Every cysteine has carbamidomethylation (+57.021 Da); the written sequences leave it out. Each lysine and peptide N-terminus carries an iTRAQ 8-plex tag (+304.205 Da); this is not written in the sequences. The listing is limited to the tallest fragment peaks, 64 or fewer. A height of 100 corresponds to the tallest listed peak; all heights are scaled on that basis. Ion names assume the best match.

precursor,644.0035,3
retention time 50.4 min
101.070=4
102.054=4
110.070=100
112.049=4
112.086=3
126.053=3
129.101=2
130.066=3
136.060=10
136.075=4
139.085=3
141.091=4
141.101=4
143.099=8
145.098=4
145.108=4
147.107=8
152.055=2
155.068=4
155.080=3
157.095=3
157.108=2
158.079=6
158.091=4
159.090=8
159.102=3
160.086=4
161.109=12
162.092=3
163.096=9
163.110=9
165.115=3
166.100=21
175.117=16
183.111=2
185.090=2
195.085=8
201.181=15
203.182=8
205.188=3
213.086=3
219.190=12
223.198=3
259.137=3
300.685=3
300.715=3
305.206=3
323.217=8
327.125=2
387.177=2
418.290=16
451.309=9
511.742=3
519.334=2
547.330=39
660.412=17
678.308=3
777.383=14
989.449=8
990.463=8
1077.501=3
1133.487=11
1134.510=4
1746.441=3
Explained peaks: 175.117 (y1 +R); 678.308 (y5); 777.383 (y6 +V); 989.449 (y8 +PD); 418.290 (b1 +L); 547.330 (b2 +E); 660.412 (b3 +L); 158.091 (y1-NH3); 259.137 (y2-NH3); 519.334 (a2); 157.095 (SP-CO internal); 185.090 (SP internal); 195.085 (HG internal); 213.086 (PD internal); 102.054 (immonium E); 110.070 (immonium H); 112.086 (immonium R-NH3); 159.090 (immonium W); 305.206 (intact tag)
Suggested sequence: LELHGSPDVESWTR
P(correct): 99%
Formula: C78[13C]7H132N23[15N]O27
Error: -0.6 ppm
Matched intensity: 51%
Backbone bonds with an ion: 7 of 13
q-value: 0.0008
Organism: Drosophila melanogaster

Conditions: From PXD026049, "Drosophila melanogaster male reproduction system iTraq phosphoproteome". The origin of the sample is Drosophila melanogaster. The sample: material: male reproductive system (testis, accessory gland, ejaculatory duct, ejaculatory bulb); extract: TiO2 phosphopeptide enrichment; mixed conditions: Wolbachia wMel-infected and uninfected males, 3 replicates each. The peptides come from proteins digested with trypsin. Fragmentation: HCD; instrument: Q Exactive HF.